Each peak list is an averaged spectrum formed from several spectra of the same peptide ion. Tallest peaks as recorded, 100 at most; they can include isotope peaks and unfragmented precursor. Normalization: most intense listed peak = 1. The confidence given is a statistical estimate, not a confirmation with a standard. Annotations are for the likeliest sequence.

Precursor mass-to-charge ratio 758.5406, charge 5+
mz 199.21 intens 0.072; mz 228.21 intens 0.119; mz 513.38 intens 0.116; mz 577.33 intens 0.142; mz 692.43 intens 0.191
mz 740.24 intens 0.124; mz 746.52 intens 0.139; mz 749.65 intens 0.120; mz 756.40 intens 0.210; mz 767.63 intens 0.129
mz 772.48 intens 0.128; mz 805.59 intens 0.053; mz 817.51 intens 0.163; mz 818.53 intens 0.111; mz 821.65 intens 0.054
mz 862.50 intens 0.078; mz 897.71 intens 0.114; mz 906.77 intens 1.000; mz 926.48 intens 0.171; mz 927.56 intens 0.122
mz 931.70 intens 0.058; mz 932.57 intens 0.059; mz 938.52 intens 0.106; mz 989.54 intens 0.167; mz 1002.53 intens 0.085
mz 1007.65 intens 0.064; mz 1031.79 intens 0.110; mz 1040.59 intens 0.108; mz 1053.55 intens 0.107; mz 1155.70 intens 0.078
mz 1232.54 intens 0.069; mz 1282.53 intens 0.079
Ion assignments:
m/z 756.40: y6+
m/z 1002.53: y8+
m/z 1232.54: y10+
m/z 989.54: y17++
m/z 772.48: b7+
m/z 1040.59: b10+
m/z 1155.70: b11+
m/z 767.63: b15++
m/z 906.77: b17++
m/z 897.71: b17-H2O++
Top hit: THLGHLLNPGDHALGYDLYGANLNDDDMDM[+15.9949]AM[+15.9949]TR (very weak, 30%) or THLGHLLNPGDHALGYDLYGANLNDDDM[+15.9949]DMAM[+15.9949]TR (very weak, 30%) or THLGHLLNPGDHALGYDLYGANLNDDDM[+15.9949]DM[+15.9949]AMTR (very weak, 25%)
These differ only in where the modification sits.

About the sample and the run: Species sampled: Zea mays. Note that fragmentation was by HCD. The fragment scans are low resolution (about ±0.5 m/z).